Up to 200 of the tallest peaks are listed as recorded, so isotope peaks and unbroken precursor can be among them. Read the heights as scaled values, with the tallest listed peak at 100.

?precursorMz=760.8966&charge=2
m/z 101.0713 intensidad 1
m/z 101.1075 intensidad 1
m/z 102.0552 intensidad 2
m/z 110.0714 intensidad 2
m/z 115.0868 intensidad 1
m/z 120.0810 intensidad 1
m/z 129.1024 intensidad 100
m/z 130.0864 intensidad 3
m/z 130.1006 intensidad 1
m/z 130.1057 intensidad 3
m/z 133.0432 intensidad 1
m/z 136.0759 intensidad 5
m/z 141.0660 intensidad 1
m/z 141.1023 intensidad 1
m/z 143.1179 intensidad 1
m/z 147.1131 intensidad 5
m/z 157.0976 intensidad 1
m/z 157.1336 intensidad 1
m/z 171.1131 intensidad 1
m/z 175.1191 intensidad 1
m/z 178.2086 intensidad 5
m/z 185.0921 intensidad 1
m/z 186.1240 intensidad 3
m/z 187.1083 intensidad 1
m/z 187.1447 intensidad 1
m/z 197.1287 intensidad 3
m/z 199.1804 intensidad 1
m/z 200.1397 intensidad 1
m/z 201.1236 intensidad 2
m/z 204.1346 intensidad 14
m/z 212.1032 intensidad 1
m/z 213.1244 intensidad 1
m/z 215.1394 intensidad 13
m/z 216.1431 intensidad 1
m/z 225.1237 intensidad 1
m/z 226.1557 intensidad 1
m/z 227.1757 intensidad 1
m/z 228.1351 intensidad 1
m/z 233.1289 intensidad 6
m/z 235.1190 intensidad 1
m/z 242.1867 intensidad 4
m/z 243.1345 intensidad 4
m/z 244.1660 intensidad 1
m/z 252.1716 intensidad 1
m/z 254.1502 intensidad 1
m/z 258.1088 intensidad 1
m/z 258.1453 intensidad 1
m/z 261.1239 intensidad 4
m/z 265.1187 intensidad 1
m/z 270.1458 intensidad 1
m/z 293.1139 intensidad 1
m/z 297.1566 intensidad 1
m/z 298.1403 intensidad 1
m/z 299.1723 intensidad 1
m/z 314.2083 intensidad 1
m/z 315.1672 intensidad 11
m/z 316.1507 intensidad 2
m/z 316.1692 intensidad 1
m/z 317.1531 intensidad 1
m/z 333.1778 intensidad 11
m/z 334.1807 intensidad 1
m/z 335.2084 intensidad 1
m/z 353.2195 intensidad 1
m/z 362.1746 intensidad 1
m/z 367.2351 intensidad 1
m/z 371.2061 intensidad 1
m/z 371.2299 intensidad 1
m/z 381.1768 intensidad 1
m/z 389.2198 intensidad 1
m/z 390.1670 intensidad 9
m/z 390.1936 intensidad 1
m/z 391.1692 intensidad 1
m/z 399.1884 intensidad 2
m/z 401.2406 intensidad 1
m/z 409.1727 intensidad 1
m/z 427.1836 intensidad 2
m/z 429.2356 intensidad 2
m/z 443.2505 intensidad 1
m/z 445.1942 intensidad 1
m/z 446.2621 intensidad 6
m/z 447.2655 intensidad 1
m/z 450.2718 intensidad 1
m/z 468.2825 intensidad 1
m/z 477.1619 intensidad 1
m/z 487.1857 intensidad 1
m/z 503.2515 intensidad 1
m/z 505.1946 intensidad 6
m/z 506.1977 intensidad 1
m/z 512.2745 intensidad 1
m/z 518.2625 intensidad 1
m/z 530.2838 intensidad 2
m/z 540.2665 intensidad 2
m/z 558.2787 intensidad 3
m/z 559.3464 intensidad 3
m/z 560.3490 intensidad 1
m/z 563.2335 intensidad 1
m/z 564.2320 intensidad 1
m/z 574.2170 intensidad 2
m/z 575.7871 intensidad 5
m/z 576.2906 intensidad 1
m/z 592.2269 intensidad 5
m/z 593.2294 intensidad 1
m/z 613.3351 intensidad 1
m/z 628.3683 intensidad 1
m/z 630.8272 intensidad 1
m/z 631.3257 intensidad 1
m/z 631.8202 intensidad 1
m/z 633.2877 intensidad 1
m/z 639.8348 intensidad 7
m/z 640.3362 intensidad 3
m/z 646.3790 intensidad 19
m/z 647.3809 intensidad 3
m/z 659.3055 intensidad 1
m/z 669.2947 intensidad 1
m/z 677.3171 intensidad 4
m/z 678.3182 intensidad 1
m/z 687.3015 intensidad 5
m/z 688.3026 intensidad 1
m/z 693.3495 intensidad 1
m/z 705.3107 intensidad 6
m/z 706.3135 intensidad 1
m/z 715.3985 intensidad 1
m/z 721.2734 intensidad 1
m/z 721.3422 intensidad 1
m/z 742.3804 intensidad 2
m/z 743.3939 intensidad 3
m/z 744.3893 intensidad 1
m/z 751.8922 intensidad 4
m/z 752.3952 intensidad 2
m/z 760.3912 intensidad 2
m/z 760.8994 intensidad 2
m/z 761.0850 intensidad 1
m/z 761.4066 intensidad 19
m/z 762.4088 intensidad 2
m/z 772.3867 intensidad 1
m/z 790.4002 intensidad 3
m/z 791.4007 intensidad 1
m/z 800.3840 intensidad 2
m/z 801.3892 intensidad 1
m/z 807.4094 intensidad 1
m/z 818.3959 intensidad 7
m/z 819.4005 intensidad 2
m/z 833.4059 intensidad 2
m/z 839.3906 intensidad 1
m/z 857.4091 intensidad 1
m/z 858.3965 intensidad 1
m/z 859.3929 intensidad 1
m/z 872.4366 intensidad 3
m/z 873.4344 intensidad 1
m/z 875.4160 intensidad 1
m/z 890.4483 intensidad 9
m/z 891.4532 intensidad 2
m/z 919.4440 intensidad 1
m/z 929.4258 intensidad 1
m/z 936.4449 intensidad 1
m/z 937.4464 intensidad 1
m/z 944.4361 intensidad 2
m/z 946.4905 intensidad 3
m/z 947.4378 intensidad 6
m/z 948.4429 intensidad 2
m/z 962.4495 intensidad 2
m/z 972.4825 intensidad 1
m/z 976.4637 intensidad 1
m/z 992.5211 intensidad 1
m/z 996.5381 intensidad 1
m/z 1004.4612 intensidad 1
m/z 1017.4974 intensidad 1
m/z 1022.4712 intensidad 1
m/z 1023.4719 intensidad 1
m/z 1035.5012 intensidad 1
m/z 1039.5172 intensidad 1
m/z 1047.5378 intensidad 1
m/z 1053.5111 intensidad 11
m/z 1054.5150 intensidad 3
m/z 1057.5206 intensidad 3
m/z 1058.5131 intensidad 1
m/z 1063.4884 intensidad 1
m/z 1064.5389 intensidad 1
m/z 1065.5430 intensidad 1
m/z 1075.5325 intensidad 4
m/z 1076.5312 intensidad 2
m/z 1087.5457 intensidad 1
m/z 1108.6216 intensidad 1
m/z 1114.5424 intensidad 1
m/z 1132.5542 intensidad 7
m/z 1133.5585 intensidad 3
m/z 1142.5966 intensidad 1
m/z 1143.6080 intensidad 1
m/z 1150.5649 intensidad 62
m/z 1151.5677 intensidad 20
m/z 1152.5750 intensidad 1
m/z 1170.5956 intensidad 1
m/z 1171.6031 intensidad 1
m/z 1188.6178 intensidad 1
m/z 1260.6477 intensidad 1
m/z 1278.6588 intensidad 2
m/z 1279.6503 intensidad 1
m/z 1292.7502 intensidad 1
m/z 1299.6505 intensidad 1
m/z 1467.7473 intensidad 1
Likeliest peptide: ELKPYEN[Deamidated]SLIEGK
Confidence in the match: almost certain, 99%
PTMs: deamidation on N7
Molecular formula: C68H109N15O24
Monoisotopic mass: 1519.7770 Da
Error: +1.1 ppm
Backbone bonds with an ion: 10 of 12
Observed mass: 1519.779 Da
Fragment ions:
| m/z | ion |
|---|---|
| 101.1075 | K immonium |
| 102.0552 | a1 |
| 129.1024 | y1-H2O |
| 130.0864 | y1-NH3 |
| 130.1057 | y1-H2O iso1 |
| 136.0759 | Y immonium |
| 147.1131 | y1 |
| 186.1240 | y2-H2O |
| 187.1083 | y2-NH3 |
| 199.1804 | internal LI-CO |
| 201.1236 | internal SL |
| 204.1346 | y2 |
| 215.1394 | a2 |
| 216.1431 | a2 iso1 |
| 225.1237 | b2-H2O |
| 226.1557 | internal KP |
| 227.1757 | internal LI |
| 233.1289 | internal PY-CO |
| 242.1867 | internal LK |
| 243.1345 | b2 |
| 261.1239 | internal PY |
| 265.1187 | internal YE-CO |
| 293.1139 | internal YE |
| 314.2083 | internal SLI |
| 315.1672 | y3-H2O |
| 316.1507 | y3-NH3 |
| 316.1692 | y3-H2O iso1 |
| 317.1531 | y3-NH3 iso1 |
| 333.1778 | y3 |
| 334.1807 | y3 iso1 |
| 353.2195 | b3-H2O |
| 371.2299 | b3 |
| 389.2198 | internal KPY |
| 390.1670 | internal PYE |
| 391.1692 | internal PYE iso1 |
| 429.2356 | y4-NH3 |
| 443.2505 | internal SLIE |
| 445.1942 | internal EN[Deamidated]SL |
| 446.2621 | y4 |
| 447.2655 | y4 iso1 |
| 450.2718 | b4-H2O |
| 468.2825 | b4 |
| 505.1946 | internal PYEN[Deamidated] |
| 506.1977 | internal PYEN[Deamidated] iso1 |
| 518.2625 | internal KPYE |
| 559.3464 | y5 |
| 560.3490 | y5 iso1 |
| 575.7871 | y10 2+ |
| 576.2906 | y10 2+ iso1 |
| 592.2269 | internal PYEN[Deamidated]S |
| 593.2294 | internal PYEN[Deamidated]S iso1 |
| 613.3351 | b5-H2O |
| 628.3683 | y6-H2O |
| 630.8272 | y11-H2O 2+ |
| 631.3257 | y11-H2O 2+ iso1 |
| 631.8202 | y11-H2O 2+ iso2 |
| 639.8348 | y11 2+ |
| 640.3362 | y11 2+ iso1 |
| 646.3790 | y6 |
| 647.3809 | y6 iso1 |
| 705.3107 | internal PYEN[Deamidated]SL |
| 706.3135 | internal PYEN[Deamidated]SL iso1 |
| 742.3804 | b6-H2O |
| 743.3939 | y7-H2O |
| 744.3893 | y7-H2O iso1 |
| 751.8922 | precursor-H2O 2+ |
| 752.3952 | precursor-H2O 2+ iso1 |
| 760.8994 | precursor 2+ |
| 857.4091 | b7-H2O |
| 858.3965 | b7-NH3 |
| 859.3929 | b7-NH3 iso1 |
| 872.4366 | y8-H2O |
| 873.4344 | y8-H2O iso1 |
| 875.4160 | b7 |
| 890.4483 | y8 |
| 891.4532 | y8 iso1 |
| 944.4361 | b8-H2O |
| 962.4495 | b8 |
| 1035.5012 | y9-H2O |
| 1047.5378 | a9 |
| 1053.5111 | y9 |
| 1054.5150 | y9 iso1 |
| 1057.5206 | b9-H2O |
| 1058.5131 | b9-H2O iso1 |
| 1075.5325 | b9 |
| 1076.5312 | b9 iso1 |
| 1132.5542 | y10-H2O |
| 1133.5585 | y10-H2O iso1 |
| 1150.5649 | y10 |
| 1151.5677 | y10 iso1 |
| 1152.5750 | y10 iso2 |
| 1188.6178 | b10 |
| 1260.6477 | y11-H2O |
| 1278.6588 | y11 |
| 1279.6503 | y11 iso1 |
| 1299.6505 | b11-H2O |

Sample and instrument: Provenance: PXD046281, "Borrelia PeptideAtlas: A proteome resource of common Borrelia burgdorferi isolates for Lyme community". The sample derives from Borreliella burgdorferi.